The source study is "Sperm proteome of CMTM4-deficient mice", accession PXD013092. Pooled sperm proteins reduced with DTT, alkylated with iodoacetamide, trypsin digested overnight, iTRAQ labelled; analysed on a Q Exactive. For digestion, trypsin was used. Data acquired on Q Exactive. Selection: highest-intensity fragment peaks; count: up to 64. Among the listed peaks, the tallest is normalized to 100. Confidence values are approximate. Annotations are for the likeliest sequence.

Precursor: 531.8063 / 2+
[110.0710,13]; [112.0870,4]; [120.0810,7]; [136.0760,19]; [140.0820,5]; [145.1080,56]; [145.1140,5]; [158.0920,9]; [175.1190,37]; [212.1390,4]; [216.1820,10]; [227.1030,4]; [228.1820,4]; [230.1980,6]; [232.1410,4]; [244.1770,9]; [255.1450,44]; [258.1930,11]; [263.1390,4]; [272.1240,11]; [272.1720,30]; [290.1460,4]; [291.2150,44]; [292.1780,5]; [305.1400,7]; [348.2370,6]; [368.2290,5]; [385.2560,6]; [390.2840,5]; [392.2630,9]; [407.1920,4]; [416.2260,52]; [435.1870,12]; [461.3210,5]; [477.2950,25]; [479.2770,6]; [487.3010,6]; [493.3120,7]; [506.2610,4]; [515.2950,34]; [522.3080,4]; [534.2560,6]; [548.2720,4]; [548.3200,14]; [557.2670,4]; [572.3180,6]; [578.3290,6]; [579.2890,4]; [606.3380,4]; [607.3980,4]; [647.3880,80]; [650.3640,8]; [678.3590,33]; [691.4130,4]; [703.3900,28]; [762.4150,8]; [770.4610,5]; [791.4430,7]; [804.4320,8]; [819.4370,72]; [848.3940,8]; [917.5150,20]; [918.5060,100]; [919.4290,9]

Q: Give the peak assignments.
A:
- 175.1190: y1
- 272.1720: y2
- 385.2560: y3
- 548.3200: y4
- 647.3880: y5
- 762.4150: y6
- 819.4370: y7
- 244.1770: b1
- 416.2260: b3
- 515.2950: b4
- 678.3590: b5
- 791.4430: b6
- 158.0920: y1-NH3
- 255.1450: y2-NH3
- 368.2290: y3-NH3
- 216.1820: a1
- 487.3010: a4
- 650.3640: a5
- 263.1390: internal VY
- 272.1240: internal GDV
- 435.1870: internal GDVY
- 112.0870: R-NH3 immonium
- 136.0760: Y immonium
- 145.1080: cleaved tag

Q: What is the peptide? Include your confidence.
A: (itraq4)-VGDVYIPR
Match probability: 99%

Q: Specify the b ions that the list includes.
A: b1, b3, b4, b5 and b6.

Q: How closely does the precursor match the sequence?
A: The calculated m/z equals 531.8068; accordingly, the error equals -1.0 ppm.

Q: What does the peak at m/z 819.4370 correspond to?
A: m/z 819.4370 is labelled y7, which refers to the last 7 residues (GDVYIPR), charge 1+.